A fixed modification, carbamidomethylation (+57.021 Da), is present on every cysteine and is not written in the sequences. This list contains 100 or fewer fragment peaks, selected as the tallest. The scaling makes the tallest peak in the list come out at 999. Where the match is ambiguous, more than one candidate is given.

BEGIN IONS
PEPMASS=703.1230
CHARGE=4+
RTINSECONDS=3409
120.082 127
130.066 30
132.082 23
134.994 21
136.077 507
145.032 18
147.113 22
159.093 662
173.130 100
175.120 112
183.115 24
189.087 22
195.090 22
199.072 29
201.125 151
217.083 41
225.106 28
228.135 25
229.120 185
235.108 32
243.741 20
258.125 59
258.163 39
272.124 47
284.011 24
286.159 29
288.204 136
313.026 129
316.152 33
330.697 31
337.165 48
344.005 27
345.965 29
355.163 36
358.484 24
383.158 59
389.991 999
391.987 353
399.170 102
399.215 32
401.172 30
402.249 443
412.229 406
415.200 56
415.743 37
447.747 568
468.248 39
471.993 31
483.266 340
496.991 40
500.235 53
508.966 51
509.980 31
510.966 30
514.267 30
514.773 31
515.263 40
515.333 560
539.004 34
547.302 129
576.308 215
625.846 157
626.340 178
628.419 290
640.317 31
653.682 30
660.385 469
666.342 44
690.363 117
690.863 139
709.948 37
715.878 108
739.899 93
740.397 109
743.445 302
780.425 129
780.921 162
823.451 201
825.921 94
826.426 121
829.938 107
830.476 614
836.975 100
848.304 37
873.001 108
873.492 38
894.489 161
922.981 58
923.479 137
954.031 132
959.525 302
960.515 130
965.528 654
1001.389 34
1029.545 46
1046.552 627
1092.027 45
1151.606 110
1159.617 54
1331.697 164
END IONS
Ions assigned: 175.12 y1 +R, 288.20 y2 +L, 402.25 y3 +N, 515.33 y4 +L, 628.42 y5 +L, 743.45 y6 +D, 830.48 y7 +S, 415.74 y7++, 959.53 y8 +E, 1046.55 y9 +S, 1331.70 y12 +GDI, 666.34 y12++, 715.88 y13++ +V, 829.94 y15++ +VE, 922.98 y16++ +W, 195.09 b2 +GH, 337.17 b4 +AA, 547.30 b6 +PI, 660.39 b7 +L, 330.70 b7++, 823.45 b8 +Y, 412.23 b8++, 894.49 b9 +A, 447.75 b9++, 965.53 b10 +A, 483.27 b10++, 1151.61 b11 +W, 576.31 b11++, 625.85 b12++ +V, 690.36 b13++ +E, 739.90 b14++ +V, 825.92 b16++ +GD, 514.77 y9-H2O++, 515.26 y9-NH3++, 173.13 internal-IS-CO, 183.12 internal-IS-H2O, 189.09 internal-SE-CO, 199.07 internal-SE-H2O, 201.13 internal-IS, 217.08 internal-SE, 228.14 internal-LN, 229.12 internal-VE, 235.11 internal-YA, 258.13 internal-AW, 258.16 internal-WV-CO, 272.12 internal-VGD, 286.16 internal-WV, 316.15 internal-DIS, 401.17 internal-EVGD, 415.20 internal-WVE, 514.27 internal-WVEV, 136.08 imm(Y), 159.09 imm(W), 690.86 b13++ iso1, 740.40 b14++ iso1, 826.43 b16++ iso1
What it could be:
* GHAAPILYAAWVEVGDISESDLLNLR (confidence 99%)
PTMs: none | Formula: C127H197N33O39 | Theoretical neutral mass: 2808.4446 Da | Bonds covered: 21 of 25 | Order taken from the database: G1-H2, P5-I6, G15-D16

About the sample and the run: Species: Homo sapiens. Proteolysis: trypsin. Method used for fragmentation: HCD.